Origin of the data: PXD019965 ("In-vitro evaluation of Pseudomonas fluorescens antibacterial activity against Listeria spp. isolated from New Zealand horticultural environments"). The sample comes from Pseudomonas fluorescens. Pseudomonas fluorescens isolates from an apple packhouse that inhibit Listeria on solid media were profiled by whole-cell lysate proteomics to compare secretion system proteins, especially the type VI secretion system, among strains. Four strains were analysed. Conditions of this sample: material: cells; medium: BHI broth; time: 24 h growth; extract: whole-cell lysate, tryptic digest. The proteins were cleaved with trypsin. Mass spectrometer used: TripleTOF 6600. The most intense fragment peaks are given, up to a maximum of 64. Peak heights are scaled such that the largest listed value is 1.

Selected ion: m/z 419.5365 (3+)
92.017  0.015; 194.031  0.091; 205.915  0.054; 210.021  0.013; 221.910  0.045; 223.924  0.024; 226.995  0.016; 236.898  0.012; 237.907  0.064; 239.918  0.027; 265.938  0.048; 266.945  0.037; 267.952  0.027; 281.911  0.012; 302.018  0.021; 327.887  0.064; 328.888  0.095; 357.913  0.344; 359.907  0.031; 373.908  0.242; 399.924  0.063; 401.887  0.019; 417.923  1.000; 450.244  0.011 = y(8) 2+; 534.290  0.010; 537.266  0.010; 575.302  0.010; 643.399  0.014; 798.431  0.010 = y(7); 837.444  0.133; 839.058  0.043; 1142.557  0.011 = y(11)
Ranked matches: {"NGADTSTNAHLR": 0.90}
Elemental formula: C49H81N19O20
Monoisotopic mass: 1255.5905 Da
Mass error: -2.3 ppm
Matched intensity: 1%
Measured neutral mass: 1255.588 Da